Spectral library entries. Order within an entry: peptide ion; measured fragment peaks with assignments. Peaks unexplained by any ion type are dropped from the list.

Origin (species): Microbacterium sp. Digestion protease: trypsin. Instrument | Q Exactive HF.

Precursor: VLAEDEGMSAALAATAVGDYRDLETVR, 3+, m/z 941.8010
201.0872=22 [internal AE]
213.1600=100 [b2]
245.0765=15 [internal ED]
284.1968=32 [b3]
302.0978=13 [internal DEG]
314.1723=10 [internal LAE]
316.1140=24 [internal AED]
375.2345=13 [y3]
429.1982=9 [internal LAED]
445.1588=7 [internal AEDE]
526.2850=10 [y8++]
528.2703=8 [b5]
617.3634=26 [y5]
783.4048=7 [y14++]
818.9161=10 [y15++]
875.4611=9 [y16++]
875.9622=11 [y16++ M+1]
910.9775=13 [y17++]
911.4782=19 [y17++ M+1]
946.4994=15 [y18++]
990.0165=34 [y19++]
1051.5541=31 [y8]
1055.5360=10 [y20++]
1056.0391=15 [y20++ M+1]
1084.0455=28 [y21++]
1084.5479=54 [y21++ M+1]
1140.0513=7 [y22-NH3++]
1148.5775=15 [y22++]
1149.5507=13 [y9-NH3]
1206.0933=18 [y23++]
1206.5837=45 [y10-NH3]
1270.6111=9 [y24++]
1271.1049=19 [y24++ M+1]
1306.1195=14 [y25++]
Match probability: 99%

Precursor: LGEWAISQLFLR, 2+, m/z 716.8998
101.0716=14 [imm(Q)]
102.0554=47 [imm(E)]
120.0809=14 [imm(F)]
143.1180=14 [a2]
159.0918=60 [imm(W)]
171.1125=37 [b2]
175.1190=50 [y1]
300.1568=33 [b3]
763.4482=87 [y6]
876.5281=84 [y7]
947.5628=100 [y8]
1133.6498=41 [y9]
1319.7083=14 [y11]
Match probability: 99%